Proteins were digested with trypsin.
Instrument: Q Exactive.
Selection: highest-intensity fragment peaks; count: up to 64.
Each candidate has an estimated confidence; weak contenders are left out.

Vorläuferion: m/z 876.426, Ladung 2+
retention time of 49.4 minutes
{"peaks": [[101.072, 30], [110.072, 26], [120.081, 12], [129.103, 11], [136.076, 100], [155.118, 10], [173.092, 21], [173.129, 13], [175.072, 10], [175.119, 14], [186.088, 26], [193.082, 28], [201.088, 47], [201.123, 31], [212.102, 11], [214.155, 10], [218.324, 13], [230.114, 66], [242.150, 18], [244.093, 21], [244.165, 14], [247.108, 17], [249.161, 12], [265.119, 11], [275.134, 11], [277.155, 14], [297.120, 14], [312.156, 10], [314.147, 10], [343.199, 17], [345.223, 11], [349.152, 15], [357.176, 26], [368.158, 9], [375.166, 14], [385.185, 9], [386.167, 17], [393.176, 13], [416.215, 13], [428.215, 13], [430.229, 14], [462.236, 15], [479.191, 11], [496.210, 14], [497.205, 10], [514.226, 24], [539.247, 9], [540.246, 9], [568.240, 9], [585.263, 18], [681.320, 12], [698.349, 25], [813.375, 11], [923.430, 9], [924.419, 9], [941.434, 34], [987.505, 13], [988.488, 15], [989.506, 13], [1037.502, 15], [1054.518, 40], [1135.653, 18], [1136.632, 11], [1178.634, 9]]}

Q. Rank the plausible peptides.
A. AEGQQALDQLYTQLSS
Confidence in the match: 0.99

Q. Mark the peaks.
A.
m/z 136.076: Y immonium
m/z 230.114: a3
m/z 201.088: b2
m/z 1054.518: b10
m/z 941.434: b9
m/z 201.123: int LS
m/z 101.072: Q immonium
m/z 193.082: y2
m/z 357.176: int LDQ
m/z 186.088: int GQ
m/z 698.349: b7
m/z 514.226: b5
m/z 173.092: a2
m/z 244.093: int DQ
m/z 242.150: int QL
m/z 585.263: b6
m/z 343.199: int TQL
m/z 386.167: b4
m/z 247.108: int YT-18
m/z 277.155: int LY
m/z 430.229: int TQLS
m/z 375.166: int YTQ-18
m/z 393.176: int YTQ
m/z 416.215: y4-18
m/z 173.129: int LS-28
m/z 428.215: int QALD
m/z 249.161: int LY-28
m/z 681.320: b7-17
m/z 813.375: b8
m/z 265.119: int YT
m/z 175.072: y2-18
m/z 214.155: int QL-28
m/z 314.147: int GQQ
m/z 497.205: b5-17
m/z 568.240: b6-17
m/z 385.185: int GQQA
m/z 368.158: b4-18
m/z 923.430: b9-18

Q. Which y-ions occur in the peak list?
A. y2.

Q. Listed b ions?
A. b2, b4, b5, b6, b7, b8, b9 and b10.

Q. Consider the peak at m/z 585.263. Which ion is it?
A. That peak, m/z 585.263, is b6: the first 6 residues (AEGQQA), charge 1+.